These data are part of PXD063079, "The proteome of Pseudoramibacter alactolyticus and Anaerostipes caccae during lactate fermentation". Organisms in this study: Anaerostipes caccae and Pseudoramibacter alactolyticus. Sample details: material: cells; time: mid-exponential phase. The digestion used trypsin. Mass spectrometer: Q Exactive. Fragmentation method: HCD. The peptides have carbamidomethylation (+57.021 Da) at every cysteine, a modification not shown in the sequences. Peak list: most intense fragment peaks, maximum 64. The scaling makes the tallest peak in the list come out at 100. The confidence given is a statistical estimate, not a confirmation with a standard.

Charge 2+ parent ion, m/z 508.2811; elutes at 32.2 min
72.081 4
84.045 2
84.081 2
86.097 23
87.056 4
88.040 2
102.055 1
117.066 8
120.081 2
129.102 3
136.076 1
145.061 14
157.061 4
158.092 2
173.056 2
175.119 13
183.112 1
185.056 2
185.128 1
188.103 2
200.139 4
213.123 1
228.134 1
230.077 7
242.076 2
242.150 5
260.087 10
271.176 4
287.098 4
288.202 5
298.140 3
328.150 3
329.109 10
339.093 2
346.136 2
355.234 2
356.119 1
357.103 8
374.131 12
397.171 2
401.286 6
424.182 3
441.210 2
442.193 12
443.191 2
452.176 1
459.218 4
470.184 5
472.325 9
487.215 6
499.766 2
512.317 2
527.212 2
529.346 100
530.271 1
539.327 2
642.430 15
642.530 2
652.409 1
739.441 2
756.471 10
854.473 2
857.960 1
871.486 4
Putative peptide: SGDINLGAIR
Certainty: tentative
Not ruled out: SGDILNGAIR - doubtful
Precursor neutral mass: 1014.548 Da
What each peak is, assuming the first:
175.119,y1
288.202,y2
529.346,y5
756.471,y7
871.486,y8
145.061,b2
260.087,b3
487.215,b5
158.092,y1-NH3
271.176,y2-NH3
512.317,y5-NH3
739.441,y7-NH3
854.473,y8-NH3
242.076,b3-H2O
470.184,b5-NH3
117.066,a2
459.218,a5
499.766,precursor-NH3(2+)
173.056,int(GD)
185.128,int(AI)
200.139,int(IN-CO)
228.134,int(IN)
242.150,int(LGA)
355.234,int(LGAI)
86.097,immonium L/I
87.056,immonium N
88.040,immonium D